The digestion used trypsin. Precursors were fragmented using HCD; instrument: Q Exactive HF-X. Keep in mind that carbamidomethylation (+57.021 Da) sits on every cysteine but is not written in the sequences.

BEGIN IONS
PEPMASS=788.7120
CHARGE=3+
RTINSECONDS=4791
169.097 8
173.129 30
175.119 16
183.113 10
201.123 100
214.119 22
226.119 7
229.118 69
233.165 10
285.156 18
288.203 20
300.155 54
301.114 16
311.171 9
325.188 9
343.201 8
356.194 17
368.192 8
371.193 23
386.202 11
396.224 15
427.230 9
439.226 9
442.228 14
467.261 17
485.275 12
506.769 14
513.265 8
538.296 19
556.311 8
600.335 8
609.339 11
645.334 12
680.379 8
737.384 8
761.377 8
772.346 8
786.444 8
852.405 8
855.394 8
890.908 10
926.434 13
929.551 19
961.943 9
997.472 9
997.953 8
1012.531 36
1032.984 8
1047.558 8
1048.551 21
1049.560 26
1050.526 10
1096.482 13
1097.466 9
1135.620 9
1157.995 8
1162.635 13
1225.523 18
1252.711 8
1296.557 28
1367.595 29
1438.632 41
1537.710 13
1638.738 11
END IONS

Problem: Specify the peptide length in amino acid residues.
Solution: Residues: 24.

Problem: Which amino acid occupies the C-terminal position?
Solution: Lysine [K].

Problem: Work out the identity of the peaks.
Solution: 737.384 = y6, 852.405 = y7 +D, 1096.482 = y9 +ED, 1225.523 = y10 +E, 1296.557 = y11 +A, 1367.595 = y12 +A, 1438.632 = y13 +A, 1537.710 = y14 +V, 1638.738 = y15 +T, 855.394 = y16^2 +A, 890.908 = y17^2 +A, 926.434 = y18^2 +A, 961.943 = y19^2 +A, 997.472 = y20^2 +A, 1032.984 = y21^2 +A, 229.118 = b2 +DL, 300.155 = b3 +A, 371.193 = b4 +A, 442.228 = b5 +A, 513.265 = b6 +A, 201.123 = a2, 485.275 = a6, 214.119 = AAA internal, 285.156 = AAAA internal

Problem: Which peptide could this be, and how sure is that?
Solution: DLAAAAAAATVAAAEEDDDFEKAK
ID confidence: 99%

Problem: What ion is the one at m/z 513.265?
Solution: Ion b6 is the peak at m/z 513.265: the first 6 residues (DLAAAA), charge 1+.

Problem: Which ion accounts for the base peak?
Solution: The peak at m/z 201.123 is a2: the first 2 residues (DL), charge 1+, minus CO.

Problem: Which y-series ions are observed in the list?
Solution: y6, y7, y9, y10, y11, y12, y13, y14, y15, y16, y17, y18, y19, y20 and y21.